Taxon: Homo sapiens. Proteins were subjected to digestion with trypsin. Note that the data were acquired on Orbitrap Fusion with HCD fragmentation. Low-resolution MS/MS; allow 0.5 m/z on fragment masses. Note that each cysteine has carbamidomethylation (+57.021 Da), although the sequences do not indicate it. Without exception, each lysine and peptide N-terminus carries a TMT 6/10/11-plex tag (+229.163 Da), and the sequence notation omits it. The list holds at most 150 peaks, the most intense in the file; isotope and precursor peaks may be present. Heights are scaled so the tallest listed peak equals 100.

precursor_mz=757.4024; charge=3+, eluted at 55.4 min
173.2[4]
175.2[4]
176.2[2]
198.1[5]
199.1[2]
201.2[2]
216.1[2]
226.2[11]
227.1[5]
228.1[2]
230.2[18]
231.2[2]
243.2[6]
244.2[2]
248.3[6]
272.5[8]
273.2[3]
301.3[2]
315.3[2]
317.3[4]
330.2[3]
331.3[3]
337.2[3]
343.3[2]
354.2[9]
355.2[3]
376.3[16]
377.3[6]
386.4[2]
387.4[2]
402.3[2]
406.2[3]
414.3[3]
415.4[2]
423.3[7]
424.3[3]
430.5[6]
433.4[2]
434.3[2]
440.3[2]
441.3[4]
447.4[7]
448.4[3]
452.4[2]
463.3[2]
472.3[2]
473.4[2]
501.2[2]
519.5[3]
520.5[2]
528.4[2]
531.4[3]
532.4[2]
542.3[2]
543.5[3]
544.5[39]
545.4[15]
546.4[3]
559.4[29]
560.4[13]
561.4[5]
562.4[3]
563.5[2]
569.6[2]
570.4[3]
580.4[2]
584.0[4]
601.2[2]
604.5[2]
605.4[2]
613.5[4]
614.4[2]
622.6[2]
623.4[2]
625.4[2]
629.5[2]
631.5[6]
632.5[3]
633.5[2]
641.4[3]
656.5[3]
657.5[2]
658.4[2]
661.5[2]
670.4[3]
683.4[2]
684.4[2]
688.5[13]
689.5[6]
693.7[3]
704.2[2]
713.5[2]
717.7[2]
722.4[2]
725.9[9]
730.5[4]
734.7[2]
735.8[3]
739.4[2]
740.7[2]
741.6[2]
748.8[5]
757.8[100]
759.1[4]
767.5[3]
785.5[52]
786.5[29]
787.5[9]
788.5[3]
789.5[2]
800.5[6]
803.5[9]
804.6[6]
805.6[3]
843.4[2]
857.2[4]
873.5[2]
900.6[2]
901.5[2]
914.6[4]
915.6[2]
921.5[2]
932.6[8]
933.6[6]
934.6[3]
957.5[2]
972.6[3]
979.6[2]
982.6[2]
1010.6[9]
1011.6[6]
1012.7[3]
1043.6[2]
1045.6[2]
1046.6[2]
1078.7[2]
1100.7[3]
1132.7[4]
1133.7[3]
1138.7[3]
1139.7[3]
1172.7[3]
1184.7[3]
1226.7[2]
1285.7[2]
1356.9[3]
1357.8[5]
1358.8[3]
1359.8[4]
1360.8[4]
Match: SLEPEPQQSLEDGSPAK (0.99)
Modified residues: only the fixed ones; Elemental formula: C92[13C]8H162N22[15N]2O35; Monoisotopic mass: 2269.1844 Da; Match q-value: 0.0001; From protein: Protein HID1 (HID1, Q8IV36); Residues: 640-656; Observed mass: 2269.185 Da
What each peak is:
b1 317.3
y1 376.3
y1 13C 377.3
y2 447.4
y2 13C 448.4
a3 531.4
y3 544.5
y3 13C 545.4
b3 559.4
b3 13C 560.4
y4 631.5
b4 656.5
y5 688.5
y5 13C 689.5
b5-H2O 767.5
b5 785.5
y6 803.5
y6 13C 804.6
y7-H2O 914.6
y7 932.6
b7 1010.6
b7 13C 1011.6
y8 1045.6
y9 1132.7
y9 13C 1133.7
b8 1138.7